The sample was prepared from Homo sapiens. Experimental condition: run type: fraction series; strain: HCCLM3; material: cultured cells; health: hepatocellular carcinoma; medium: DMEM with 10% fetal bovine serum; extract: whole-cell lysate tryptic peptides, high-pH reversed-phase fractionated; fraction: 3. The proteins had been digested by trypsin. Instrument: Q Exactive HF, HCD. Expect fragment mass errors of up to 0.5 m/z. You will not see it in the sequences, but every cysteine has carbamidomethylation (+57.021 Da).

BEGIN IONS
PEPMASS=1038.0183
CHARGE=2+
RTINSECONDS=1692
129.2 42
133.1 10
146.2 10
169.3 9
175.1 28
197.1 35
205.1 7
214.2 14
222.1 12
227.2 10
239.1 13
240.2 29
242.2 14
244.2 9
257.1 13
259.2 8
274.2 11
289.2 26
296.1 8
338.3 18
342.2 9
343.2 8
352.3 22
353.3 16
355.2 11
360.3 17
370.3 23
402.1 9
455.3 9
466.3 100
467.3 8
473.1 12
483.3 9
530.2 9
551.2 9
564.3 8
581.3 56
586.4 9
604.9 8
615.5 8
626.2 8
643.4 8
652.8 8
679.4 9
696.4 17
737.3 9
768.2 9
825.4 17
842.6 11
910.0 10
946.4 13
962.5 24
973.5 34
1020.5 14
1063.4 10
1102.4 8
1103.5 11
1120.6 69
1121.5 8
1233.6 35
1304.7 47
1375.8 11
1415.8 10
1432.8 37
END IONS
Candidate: KQLLCGAAIGTHEDDKYR
Certainty: very strong
Other candidates: none
Chemical formula: C88H143N27O29S
Matched intensity: 62%
Backbone bonds with an ion: 16 of 17
Protein: Inosine-5'-monophosphate dehydrogenase 2 (IMPDH2, P12268)
Observed mass: 2074.022 Da
Residues whose order the peaks leave open: K1-Q2
Ion assignments:
y1 175.1
b2-18 239.1
b2-17 240.2
b2 257.1
y2 338.3
a3 342.2
b3-18 352.3
b3 370.3
a4 455.3
y3 466.3
y3 M+1 467.3
b4 483.3
y4-17 564.3
y4 581.3
a5 615.5
b5 643.4
y11(2+) 652.8
y5-17 or y12-18(2+) 679.4
y5 696.4
y6 825.4
b8 842.6
y16(2+) 910.0
y7 962.5
y8 1063.4
y9-18 1102.4
y9-17 1103.5
y9 1120.6
y9 M+1 1121.5
y10 1233.6
y11 1304.7
y12 1375.8
y13 1432.8